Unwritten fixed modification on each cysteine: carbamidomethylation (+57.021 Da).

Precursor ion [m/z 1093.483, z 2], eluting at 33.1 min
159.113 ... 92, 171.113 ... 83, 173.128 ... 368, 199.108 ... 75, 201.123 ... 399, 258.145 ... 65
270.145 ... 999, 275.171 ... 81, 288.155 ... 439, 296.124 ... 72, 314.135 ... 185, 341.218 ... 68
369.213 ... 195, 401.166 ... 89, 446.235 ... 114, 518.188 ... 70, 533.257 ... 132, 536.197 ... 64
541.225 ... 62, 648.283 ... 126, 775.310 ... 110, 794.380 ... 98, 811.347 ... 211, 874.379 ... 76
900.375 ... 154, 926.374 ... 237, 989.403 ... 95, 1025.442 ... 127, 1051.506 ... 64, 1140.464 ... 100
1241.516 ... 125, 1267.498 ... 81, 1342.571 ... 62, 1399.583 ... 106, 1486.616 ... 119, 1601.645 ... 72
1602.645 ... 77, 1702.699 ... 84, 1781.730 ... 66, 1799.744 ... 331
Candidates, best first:
- SLSVPTDSGTTDVDYDEEQK: 0.99
Calculated mass: 2184.9546 Da
Protein: NHS-like protein 2 (NHSL2, Q5HYW2)
Protein positions: 498-517
Organism: Homo sapiens
Observed mass: 2184.951 Da
Order taken from the database: S1-L2, Q19-K20
Fragment ions:
b3-H2O: 270.145
b3: 288.155
b2: 201.123
a2: 173.128
y16: 1799.744
y7: 926.374
y6: 811.347
b4-H2O: 369.213
internal PTD: 314.135
y16 2+: 900.375
y4: 533.257
y8: 1025.442
y5: 648.283
y10: 1241.516
y13: 1486.616
y12: 1399.583
y9: 1140.464
internal PTDS: 401.166
y15: 1702.699
internal PT-CO: 171.113
y2: 275.171
y14 13C: 1602.645
internal PT: 199.108
internal PTD-H2O: 296.124
y14: 1601.645
y16-H2O: 1781.730
y2-NH3: 258.145
y11: 1342.571

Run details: The biological material was derived from Homo sapiens. Sample details: clinical group: histologically normal; time: adult; material: monocytes; extract: basic reversed-phase peptide fractionation; method: basic reversed-phase fractionation, LTQ Orbitrap Elite; fraction: 13. Digested with trypsin. Which fragmentation method? HCD.